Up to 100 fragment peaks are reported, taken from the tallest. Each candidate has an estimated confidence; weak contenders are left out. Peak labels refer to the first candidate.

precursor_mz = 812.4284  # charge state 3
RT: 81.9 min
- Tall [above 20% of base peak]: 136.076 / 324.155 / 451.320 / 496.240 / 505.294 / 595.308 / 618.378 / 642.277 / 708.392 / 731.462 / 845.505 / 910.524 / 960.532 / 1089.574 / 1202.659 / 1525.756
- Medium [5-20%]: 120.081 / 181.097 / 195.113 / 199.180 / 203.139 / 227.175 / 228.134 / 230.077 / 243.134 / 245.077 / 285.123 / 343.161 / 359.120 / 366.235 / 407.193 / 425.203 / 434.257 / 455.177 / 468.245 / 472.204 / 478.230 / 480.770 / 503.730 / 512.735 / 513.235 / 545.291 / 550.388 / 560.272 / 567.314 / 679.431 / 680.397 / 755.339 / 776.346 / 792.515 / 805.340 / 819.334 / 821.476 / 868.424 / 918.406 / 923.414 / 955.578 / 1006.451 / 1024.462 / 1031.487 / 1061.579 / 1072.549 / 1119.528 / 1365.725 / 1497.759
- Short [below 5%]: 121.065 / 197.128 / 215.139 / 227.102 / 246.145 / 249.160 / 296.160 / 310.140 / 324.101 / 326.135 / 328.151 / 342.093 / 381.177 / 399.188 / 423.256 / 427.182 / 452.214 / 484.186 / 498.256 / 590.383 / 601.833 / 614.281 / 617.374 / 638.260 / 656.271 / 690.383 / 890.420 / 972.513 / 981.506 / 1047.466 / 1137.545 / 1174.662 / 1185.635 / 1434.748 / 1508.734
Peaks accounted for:
y2 203.139
y9 910.524
b1 434.257
b2 505.294
b3 618.378
b4 731.462
b5 845.505
b6 960.532
b7 1089.574
b8 1202.659
b9 1365.725
b10 1525.756
b7-17 1072.549
b8-17 1185.635
b10-17 1508.734
a3 590.383
a7 1061.579
a8 1174.662
a10 1497.759
internal PP 195.113
internal IL-28 199.180
internal EI-28 215.139
internal PE 227.102
internal IL 227.175
internal LN 228.134
internal ND 230.077
internal EI 243.134
internal DE 245.077
internal PET-18 310.140
internal YC(cam) 324.101
internal PPE 324.155
internal PET 328.151
internal LND 343.161
internal NDE 359.120
internal PETA 399.188
internal PPET 425.203
internal LNDE 472.204
internal C(cam)PPE 484.186
internal PPETA 496.240
internal PETAV 498.256
internal PPETAV 595.308
immonium Y 136.076
Candidates:
1. (tmtpro)-EAILNDEIYC(cam)PPETAVLLA [99%]
PTMs: a TMTpro tag on the N-terminus and carbamidomethylation on C10; Theoretical neutral mass: 2434.2626 Da; Precursor mass error: +0.3 ppm; Matched intensity: 59%; Bonds covered: 11 of 18; Taxon: Mus musculus; Precursor neutral mass: 2434.263 Da

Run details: The sample under study is from Mus musculus. Sample conditions: extract: streptavidin-enriched biotinylated proteins; fraction: fraction 3. Digestion of the proteins employed trypsin. The method of fragmentation was HCD.